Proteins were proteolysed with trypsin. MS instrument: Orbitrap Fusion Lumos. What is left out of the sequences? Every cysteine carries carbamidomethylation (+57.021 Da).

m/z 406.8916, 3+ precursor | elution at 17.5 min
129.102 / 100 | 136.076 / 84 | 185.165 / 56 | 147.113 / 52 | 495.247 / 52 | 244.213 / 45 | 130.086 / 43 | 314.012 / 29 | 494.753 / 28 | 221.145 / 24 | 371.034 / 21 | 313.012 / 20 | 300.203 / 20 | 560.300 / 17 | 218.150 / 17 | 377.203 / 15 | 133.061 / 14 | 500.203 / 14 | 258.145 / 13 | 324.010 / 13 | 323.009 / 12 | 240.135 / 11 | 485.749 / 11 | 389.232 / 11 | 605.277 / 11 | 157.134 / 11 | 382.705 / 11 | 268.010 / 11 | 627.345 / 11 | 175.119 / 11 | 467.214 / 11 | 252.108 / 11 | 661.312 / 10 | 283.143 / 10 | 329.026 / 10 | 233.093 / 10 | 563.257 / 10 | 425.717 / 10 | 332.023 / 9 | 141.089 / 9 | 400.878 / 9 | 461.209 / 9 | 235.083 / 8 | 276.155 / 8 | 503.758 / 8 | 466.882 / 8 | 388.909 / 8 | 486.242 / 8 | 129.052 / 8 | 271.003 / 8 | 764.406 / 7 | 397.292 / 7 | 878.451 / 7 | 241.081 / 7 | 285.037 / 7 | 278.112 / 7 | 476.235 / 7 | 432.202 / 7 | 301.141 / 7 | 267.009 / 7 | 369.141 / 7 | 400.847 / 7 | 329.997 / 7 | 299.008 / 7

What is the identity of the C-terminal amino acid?
That is lysine (K).

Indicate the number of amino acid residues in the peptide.
It contains 10 residues.

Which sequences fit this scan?
VIQNHHLTEK
P(correct): 99%

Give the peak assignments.
129.10,y1-18
130.09,y1-17
147.11,y1
185.17,a2
258.15,y2-18
276.16,y2
377.20,y3
382.71,y6(2+)
494.75,y8-18(2+)
495.25,y8-17(2+)
503.76,y8(2+)
560.30,y9(2+)
627.35,y5
764.41,y6
878.45,y7

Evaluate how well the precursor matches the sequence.
Theoretical m/z 406.8912; mass error +1.1 ppm.

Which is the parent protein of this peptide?
acid phosphatase (EHI_103800, C4LVM2), residues 24 to 33 (shared; other genes: 1).

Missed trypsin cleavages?
No site was missed.

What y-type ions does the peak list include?
y1, y2, y3, y5, y6, y7, y8 and y9.